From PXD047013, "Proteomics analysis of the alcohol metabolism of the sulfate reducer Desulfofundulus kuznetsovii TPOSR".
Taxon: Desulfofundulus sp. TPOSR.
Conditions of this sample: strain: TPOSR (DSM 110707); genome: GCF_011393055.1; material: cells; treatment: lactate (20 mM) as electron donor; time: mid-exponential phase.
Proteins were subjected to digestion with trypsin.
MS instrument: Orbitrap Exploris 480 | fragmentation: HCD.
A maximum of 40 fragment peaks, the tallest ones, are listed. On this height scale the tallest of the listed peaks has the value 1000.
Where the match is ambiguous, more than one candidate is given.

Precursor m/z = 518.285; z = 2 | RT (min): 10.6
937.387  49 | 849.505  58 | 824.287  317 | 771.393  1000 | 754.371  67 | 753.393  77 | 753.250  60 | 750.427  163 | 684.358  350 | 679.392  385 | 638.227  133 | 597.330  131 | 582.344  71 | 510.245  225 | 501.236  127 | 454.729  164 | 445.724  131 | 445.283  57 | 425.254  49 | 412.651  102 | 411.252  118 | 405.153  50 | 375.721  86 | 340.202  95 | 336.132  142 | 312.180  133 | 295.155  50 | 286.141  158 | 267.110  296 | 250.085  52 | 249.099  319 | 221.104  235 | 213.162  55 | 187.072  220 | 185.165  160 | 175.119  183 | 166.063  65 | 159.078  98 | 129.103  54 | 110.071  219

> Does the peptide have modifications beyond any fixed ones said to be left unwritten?
The answer is no.

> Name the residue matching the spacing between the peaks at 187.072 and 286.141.
They sit 99.069 apart, and that matches valine (V) (residue mass 99.068).

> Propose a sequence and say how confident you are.
GEVAPHQLGK
Assignment confidence: confident

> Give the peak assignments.
  445.283 y4
  582.344 y5
  679.392 y6
  340.202 y6^2
  750.427 y7
  375.721 y7^2
  849.505 y8
  425.254 y8^2
  187.072 b2
  286.141 b3
  129.103 y1-H2O
  159.078 a2
  110.071 immonium H

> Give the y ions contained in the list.
y4, y5, y6, y7 and y8.

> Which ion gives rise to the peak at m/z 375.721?
mz=375.721; ion=y7^2; description=the last 7 residues (APHQLGK), charge 2+